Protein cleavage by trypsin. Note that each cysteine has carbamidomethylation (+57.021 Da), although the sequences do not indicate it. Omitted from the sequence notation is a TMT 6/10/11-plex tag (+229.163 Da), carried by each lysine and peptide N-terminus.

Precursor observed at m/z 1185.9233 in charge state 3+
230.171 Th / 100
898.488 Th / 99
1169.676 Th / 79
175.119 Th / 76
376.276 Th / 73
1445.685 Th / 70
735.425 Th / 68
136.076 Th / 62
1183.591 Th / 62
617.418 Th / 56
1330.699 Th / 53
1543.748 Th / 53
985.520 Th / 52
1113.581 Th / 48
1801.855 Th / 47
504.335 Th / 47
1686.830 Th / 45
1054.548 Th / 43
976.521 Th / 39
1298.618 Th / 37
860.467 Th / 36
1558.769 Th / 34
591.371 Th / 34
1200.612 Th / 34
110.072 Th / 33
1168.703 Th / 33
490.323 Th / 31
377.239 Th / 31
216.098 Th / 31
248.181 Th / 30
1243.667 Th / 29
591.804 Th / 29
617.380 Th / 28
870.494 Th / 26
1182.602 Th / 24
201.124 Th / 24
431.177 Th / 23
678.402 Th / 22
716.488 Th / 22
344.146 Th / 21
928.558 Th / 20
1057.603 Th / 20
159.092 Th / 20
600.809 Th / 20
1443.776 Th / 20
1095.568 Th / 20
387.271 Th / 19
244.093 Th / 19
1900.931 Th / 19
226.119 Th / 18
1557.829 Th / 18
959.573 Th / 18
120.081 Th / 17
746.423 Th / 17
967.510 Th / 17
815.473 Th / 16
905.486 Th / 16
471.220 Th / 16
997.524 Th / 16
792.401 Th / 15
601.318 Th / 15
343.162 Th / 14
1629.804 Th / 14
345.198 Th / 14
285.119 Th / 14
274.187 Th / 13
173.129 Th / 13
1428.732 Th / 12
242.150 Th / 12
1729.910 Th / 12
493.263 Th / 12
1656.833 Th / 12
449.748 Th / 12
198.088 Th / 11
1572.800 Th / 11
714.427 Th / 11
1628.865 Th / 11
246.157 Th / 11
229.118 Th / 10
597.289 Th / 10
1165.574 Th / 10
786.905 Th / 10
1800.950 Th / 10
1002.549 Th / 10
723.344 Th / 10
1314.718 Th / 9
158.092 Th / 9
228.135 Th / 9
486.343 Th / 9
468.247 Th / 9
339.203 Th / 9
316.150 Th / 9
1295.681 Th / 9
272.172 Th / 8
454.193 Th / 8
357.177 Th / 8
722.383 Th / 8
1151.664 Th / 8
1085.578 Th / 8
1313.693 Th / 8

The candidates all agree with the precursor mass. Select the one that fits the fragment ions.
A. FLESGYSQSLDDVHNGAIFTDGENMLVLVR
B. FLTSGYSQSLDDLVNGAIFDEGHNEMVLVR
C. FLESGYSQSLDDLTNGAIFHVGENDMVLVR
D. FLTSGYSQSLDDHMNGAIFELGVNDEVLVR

B. Totals of matched b and y ions: 6 for A, 29 for B, 8 for C and 16 for D.

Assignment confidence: 99%
Annotation: 175.119 y(1), 274.187 y(2), 387.271 y(3), 486.343 y(4), 617.380 y(5), 746.423 y(6), 860.467 y(7), 997.524 y(8), 1054.548 y(9), 1183.591 y(10), 1298.618 y(11), 1445.685 y(12), 723.344 y(12)²⁺, 1558.769 y(13), 1629.804 y(14), 1686.830 y(15), 377.239 b(1), 490.323 b(2), 591.371 b(3), 678.402 b(4), 735.425 b(5), 898.488 b(6), 985.520 b(7), 1113.581 b(8), 1200.612 b(9), 1313.693 b(10), 1428.732 b(11), 1543.748 b(12), 1656.833 b(13), 158.092 y(1)-NH3, 1165.574 y(10)-H2O, 967.510 b(7)-H2O, 1095.568 b(8)-H2O, 1182.602 b(9)-H2O, 1295.681 b(10)-H2O, 870.494 a(6), 1085.578 a(8), 173.129 SL-CO internal, 198.088 SQ-H2O internal, 201.124 SL internal, 216.098 SQ internal, 229.118 LD internal, 242.150 GAI internal, 244.093 NE internal, 316.150 SLD internal, 344.146 LDD internal, 431.177 SLDD internal, 110.072 imm. H, 120.081 imm. F, 136.076 imm. Y, 230.171 intact tag